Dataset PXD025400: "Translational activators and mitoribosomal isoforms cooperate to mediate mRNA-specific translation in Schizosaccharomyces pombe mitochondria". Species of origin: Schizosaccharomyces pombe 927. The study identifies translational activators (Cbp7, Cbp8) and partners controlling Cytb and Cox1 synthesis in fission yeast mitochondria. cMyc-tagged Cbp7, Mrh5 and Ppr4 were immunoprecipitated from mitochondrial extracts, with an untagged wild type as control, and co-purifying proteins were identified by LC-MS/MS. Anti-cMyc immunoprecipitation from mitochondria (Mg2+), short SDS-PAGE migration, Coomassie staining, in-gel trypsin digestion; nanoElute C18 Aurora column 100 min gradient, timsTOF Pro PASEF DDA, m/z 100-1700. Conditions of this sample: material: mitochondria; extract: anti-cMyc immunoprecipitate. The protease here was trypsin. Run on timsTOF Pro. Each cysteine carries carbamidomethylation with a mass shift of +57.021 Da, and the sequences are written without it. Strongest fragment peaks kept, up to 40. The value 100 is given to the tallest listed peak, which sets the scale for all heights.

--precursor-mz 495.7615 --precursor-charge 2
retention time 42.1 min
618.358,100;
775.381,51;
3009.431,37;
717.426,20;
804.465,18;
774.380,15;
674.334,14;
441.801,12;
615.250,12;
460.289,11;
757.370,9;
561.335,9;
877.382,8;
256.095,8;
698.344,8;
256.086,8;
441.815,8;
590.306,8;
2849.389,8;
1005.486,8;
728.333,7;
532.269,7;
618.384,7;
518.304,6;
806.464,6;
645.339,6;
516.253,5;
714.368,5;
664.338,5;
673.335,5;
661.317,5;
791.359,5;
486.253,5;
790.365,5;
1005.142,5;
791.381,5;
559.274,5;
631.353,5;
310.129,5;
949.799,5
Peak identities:
460.289 y4+
561.335 y5+ +T
618.358 y6+ +G
717.426 y7+ +V
804.465 y8+ +S
256.095 b3-H2O+
Interpretation: DASVGTLATR - 99%
Modified residues: none | Chemical formula: C40H71N13O16 | Precursor mass error: -5.8 ppm | Intensity explained: 35% | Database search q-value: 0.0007 | Protein: 26S proteasome regulatory subunit rpn8 (rpn8, O74440) | Residues: 188-197 | Neutral mass: 989.508 Da